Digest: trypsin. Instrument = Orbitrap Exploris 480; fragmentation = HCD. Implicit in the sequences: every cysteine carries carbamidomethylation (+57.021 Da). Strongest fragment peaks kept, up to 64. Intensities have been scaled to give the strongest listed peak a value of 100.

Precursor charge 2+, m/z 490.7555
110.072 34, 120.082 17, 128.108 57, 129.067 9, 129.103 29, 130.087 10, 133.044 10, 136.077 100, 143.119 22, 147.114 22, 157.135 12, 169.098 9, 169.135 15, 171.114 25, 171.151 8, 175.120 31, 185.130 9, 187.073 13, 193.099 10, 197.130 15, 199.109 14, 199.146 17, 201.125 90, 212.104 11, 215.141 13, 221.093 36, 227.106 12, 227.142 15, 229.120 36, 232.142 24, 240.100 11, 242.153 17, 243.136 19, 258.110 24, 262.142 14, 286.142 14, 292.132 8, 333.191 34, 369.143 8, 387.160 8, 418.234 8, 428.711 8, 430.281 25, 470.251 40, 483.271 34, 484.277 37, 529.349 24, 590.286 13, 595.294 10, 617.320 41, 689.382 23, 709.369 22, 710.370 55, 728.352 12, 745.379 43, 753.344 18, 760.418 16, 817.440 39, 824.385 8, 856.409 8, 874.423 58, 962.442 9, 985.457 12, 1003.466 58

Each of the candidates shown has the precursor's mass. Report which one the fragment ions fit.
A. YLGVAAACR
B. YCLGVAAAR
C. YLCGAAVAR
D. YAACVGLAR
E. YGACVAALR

E.

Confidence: very high, 99%
What each peak is: immonium C(cam) 133.044; immonium Y 136.077; y1 175.120; a2 193.099; b2 221.093; internal VAA 242.153; b3 292.132; y4 430.281; y5 529.349; y6 689.382; y7 760.418; y8 817.440
Looks chimeric with: VEGALEEQFHTGR, charge 3, m/z 491.58; its peaks: b2 229.120; y2 232.142; b3 286.142; y3 333.191; y4 470.251; y5 617.320; b7 728.352; y6 745.379; b8 856.409; y7 874.423; y8 1003.466